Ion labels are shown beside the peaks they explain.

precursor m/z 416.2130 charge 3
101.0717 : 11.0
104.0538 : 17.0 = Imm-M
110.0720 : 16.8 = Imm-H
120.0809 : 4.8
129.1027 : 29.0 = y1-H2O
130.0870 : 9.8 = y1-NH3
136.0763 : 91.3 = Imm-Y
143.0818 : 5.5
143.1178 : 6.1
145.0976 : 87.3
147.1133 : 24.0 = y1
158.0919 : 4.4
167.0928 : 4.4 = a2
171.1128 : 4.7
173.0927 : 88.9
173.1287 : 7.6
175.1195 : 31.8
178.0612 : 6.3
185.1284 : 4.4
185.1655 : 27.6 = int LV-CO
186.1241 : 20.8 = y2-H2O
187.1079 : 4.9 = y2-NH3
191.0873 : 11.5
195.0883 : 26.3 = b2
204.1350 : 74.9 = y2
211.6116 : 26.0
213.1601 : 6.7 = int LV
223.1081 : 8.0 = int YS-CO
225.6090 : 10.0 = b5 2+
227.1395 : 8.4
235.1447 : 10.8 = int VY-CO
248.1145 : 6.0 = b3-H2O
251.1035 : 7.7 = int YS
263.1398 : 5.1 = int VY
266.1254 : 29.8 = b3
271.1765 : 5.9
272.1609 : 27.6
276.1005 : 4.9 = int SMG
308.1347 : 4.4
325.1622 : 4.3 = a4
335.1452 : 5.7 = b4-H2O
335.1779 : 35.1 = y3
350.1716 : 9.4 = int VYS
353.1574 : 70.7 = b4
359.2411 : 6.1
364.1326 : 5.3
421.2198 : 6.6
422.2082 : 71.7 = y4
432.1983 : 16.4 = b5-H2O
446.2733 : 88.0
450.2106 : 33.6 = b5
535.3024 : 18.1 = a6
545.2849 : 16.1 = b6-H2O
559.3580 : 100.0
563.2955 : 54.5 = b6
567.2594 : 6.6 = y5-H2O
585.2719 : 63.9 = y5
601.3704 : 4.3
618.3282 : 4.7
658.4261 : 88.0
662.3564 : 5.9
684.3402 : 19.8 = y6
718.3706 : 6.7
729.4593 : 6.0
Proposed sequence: GHASPLVYSMGK (99%)
PTMs: none
Molecular formula: C55H87N15O16S
Theoretical neutral mass: 1245.6176 Da
Precursor error: -0.3 ppm
Intensity explained: 56%
Cleavages seen: 10 of 11
Protein: Transketolase 2 (tktB, A0ABY3YVY9)
Taxon: Streptomyces rimosus
Stretches of unproven order: G1-H2

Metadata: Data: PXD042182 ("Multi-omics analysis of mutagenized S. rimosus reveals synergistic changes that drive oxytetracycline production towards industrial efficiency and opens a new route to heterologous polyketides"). The sample was sourced from Streptomyces rimosus subsp. rimosus. Recorded for this sample: material: cells. Proteins were proteolysed with trypsin. Acquisition was done on Q Exactive HF. Note that fragments of known charge are reported as if singly charged.